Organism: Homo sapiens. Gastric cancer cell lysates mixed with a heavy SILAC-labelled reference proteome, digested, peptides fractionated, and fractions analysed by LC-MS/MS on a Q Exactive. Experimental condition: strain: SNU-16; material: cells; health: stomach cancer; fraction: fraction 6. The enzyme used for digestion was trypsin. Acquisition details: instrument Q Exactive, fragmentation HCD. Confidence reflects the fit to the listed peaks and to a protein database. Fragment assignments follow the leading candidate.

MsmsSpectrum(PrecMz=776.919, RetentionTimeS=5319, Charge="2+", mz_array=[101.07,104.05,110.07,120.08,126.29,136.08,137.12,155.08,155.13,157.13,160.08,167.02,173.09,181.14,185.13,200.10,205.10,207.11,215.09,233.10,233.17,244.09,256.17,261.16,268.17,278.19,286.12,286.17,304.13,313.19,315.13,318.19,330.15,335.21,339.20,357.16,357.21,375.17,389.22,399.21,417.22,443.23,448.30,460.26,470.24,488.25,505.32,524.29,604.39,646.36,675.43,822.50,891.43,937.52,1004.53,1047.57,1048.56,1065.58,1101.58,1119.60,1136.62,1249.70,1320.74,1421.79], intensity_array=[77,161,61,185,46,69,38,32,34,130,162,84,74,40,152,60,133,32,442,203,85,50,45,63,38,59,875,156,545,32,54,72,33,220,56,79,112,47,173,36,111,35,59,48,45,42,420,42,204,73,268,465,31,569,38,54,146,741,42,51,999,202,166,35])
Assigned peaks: 181.14 -> y1 +R(+6.02); 278.19 -> y2 +P; 335.21 -> y3 +G; 448.30 -> y4 +L; 505.32 -> y5 +G; 604.39 -> y6 +V; 675.43 -> y7 +A; 822.50 -> y8 +F; 937.52 -> y9 +D; 1065.58 -> y10 +Q; 1136.62 -> y11 +A; 1249.70 -> y12 +L; 1320.74 -> y13 +A; 1421.79 -> y14 +T; 233.10 -> b2 +MT; 304.13 -> b3 +A; 417.22 -> b4 +L; 261.16 -> y2-NH3; 318.19 -> y3-NH3; 460.26 -> y9-H2O 2+; 1047.57 -> y10-H2O; 1048.56 -> y10-NH3; 524.29 -> y10-H2O 2+; 215.09 -> b2-H2O; 286.12 -> b3-H2O; 399.21 -> b4-H2O; 470.24 -> b5-H2O; 205.10 -> a2; 389.22 -> a4; 155.08 -> internal GP; 157.13 -> internal AL-CO; 173.09 -> internal TA; 185.13 -> internal AL; 200.10 -> internal AQ; 244.09 -> internal QD; 256.17 -> internal ALA; 268.17 -> internal LGP; 313.19 -> internal LAQ; 315.13 -> internal AQD; 357.21 -> internal TALA; 101.07 -> immonium Q; 104.05 -> immonium M; 120.08 -> immonium F
Best hit: MTALAQDFAVGLGPR(+6.02)
P(correct): 0.99
Also possible: none in contention
Mods: a heavy SILAC label on R15; Molecular formula: C62[13C]6H111N19O20S; Calculated mass: 1551.8175 Da; Matched intensity: 87%; Backbone bonds with an ion: 14 of 14; Organism: Homo sapiens; Precursor neutral mass: 1551.823 Da